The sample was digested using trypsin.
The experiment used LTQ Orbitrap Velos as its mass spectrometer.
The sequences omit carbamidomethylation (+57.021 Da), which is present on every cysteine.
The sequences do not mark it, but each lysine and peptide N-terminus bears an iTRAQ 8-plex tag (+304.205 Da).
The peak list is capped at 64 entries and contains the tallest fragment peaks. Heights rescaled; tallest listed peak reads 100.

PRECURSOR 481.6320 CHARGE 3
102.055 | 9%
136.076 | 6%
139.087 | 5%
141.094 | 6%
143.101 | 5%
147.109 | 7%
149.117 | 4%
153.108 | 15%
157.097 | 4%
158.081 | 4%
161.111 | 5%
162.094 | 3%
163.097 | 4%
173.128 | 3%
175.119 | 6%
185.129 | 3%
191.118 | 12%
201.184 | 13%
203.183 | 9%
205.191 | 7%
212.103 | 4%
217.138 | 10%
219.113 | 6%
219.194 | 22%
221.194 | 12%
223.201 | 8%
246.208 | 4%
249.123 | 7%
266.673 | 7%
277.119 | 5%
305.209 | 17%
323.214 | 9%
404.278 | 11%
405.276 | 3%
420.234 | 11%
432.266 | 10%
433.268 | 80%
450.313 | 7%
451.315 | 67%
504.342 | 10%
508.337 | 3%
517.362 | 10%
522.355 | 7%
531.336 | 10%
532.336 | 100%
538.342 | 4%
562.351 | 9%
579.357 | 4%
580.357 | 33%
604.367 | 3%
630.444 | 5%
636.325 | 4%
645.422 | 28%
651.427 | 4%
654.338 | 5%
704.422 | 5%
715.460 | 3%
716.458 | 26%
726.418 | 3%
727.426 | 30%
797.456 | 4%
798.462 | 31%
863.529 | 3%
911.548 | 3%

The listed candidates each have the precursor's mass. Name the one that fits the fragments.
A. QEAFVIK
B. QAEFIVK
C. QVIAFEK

C. In terms of matched b and y ions, the counts are 2 for A, 2 for B and 10 for C.

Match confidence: 0.99
Fragment matches: 451.315: y1; 580.357: y2; 727.426: y3; 798.462: y4; 911.548: y5; 433.268: b1; 532.336: b2; 645.422: b3; 716.458: b4; 863.529: b5; 562.351: y2-H2O; 405.276: a1; 504.342: a2; 185.129: int IA; 191.118: int AF-CO; 219.113: int AF; 249.123: int FE-CO; 277.119: int FE; 102.055: immonium E; 305.209: tag ion